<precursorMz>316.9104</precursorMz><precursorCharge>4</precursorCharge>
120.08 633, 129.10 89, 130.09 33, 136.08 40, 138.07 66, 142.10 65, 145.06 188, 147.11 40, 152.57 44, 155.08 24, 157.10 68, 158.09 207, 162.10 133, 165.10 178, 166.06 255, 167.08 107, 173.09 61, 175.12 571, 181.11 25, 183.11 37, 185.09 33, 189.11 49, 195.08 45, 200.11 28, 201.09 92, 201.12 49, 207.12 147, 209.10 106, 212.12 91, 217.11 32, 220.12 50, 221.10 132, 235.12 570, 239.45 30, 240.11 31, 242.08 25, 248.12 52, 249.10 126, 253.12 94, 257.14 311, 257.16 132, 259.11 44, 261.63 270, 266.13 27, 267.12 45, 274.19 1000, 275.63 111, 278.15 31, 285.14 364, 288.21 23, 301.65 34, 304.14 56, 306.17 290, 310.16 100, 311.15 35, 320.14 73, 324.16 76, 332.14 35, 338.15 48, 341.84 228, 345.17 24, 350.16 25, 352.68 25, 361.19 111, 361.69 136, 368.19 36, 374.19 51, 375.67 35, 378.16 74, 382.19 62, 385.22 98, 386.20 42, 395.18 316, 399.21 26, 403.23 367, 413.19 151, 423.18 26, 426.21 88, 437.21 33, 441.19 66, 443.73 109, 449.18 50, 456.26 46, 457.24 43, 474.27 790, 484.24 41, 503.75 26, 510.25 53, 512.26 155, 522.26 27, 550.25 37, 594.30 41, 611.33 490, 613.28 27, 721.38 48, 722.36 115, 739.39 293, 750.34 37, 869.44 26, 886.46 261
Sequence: GSPHFQHAEVR
Confidence: secure, 99%
Molecular formula: C55H81N19O16; Calculated monoisotopic mass: 1263.6109 Da; Share of listed intensity explained: 71%; Cleavages seen: 9 of 10; From protein: Angiomotin-like protein 2 (AMOTL2, Q9Y2J4); Position in protein: 235-245; Species: Homo sapiens
Annotation: 120.08 immonium F | 145.06 b2 | 157.10 internal SP-CO | 158.09 y1-NH3 | 167.08 internal SP-H2O | 173.09 internal AE-CO | 175.12 y1 | 181.11 internal HA-CO | 185.09 internal SP | 201.09 internal AE | 207.12 internal PH-CO | 209.10 internal HA | 235.12 internal PH | 257.14 internal HF-CO | 257.16 y2-NH3 | 266.13 internal QH | 274.19 y2 | 285.14 internal HF | 306.17 y5++ | 320.14 internal HAE-H2O | 338.15 internal HAE | 341.84 y8+++ | 361.19 y6-H2O++ | 361.69 y6-NH3++ | 374.19 y9+++ | 382.19 internal PHF | 385.22 y3-H2O | 386.20 y3-NH3 | 403.23 y3 | 413.19 internal HFQ | 437.21 internal HAEV | 443.73 y7++ | 456.26 y4-H2O | 457.24 y4-NH3 | 474.27 y4 | 503.75 y8-NH3++ | 510.25 internal PHFQ | 512.26 y8++ | 550.25 internal HFQH | 594.30 y5-NH3 | 611.33 y5 | 721.38 y6-H2O | 722.36 y6-NH3 | 739.39 y6 | 869.44 y7-NH3 | 886.46 y7

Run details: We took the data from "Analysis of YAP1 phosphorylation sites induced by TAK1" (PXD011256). Biological source: Homo sapiens. Recorded for this sample: strain: HEK293T; material: cells; genotype: Flag-YAP with HA-TAK1 kinase-dead overexpression; extract: anti-Flag immunoprecipitate (YAP). Digestion enzyme: trypsin. Fragmentation was carried out by HCD, with LTQ Orbitrap Elite as the instrument.